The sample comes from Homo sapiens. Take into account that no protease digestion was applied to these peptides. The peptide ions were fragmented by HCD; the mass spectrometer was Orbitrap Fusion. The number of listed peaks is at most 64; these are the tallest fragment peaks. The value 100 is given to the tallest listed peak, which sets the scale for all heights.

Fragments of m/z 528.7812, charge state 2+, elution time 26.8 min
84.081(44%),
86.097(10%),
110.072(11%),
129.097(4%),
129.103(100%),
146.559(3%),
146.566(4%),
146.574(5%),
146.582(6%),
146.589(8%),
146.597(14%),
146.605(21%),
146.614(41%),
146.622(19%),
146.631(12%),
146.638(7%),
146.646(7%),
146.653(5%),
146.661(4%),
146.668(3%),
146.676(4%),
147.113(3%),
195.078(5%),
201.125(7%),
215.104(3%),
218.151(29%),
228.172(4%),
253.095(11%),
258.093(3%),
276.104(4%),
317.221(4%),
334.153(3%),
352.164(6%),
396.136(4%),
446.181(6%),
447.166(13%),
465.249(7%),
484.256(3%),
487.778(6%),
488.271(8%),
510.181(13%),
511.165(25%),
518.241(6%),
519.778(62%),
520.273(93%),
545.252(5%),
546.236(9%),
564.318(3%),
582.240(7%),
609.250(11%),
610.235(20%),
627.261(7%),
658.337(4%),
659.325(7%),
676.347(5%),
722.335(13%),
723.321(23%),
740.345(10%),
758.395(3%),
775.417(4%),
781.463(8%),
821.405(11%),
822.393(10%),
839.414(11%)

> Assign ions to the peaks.
84.081 is Imm-K-NH3, 86.097 is Imm-L/I, 110.072 is Imm-H, 201.125 is y(2)-NH3, 215.104 is int(DV), 218.151 is y(2), 228.172 is int(VK), 253.095 is int(HD), 258.093 is b(2)-H2O, 276.104 is b(2), 317.221 is y(3), 352.164 is int(HDV), 396.136 is b(3)-NH3, 465.249 is int(HDVL), 484.256 is b(8)^2, 510.181 is b(4)-H2O, 511.165 is b(4)-NH3, 519.778 is precursor-H2O^2, 520.273 is precursor-NH3^2, 609.250 is b(5)-H2O, 610.235 is b(5)-NH3, 627.261 is b(5), 676.347 is b(6)-CH4SO, 722.335 is b(6)-H2O, 723.321 is b(6)-NH3, 740.345 is b(6), 775.417 is b(7)-CH4SO, 781.463 is y(7), 821.405 is b(7)-H2O, 822.393 is b(7)-NH3, 839.414 is b(7)

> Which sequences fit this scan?
QM(+15.99)HDVLVKA
Match probability: 0.99

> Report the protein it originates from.
Transformation/transcription domain-associated protein (TRRAP, Q9Y4A5), residues 3147 to 3155.

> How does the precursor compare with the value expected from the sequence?
The computed m/z is 528.7790; the error is therefore +4.2 ppm.

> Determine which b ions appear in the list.
b2, b5, b6, b7 and b8.

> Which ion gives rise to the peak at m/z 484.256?
What appears at m/z 484.256 is b(8)^2, namely the first 8 residues (QMHDVLVK), charge 2+.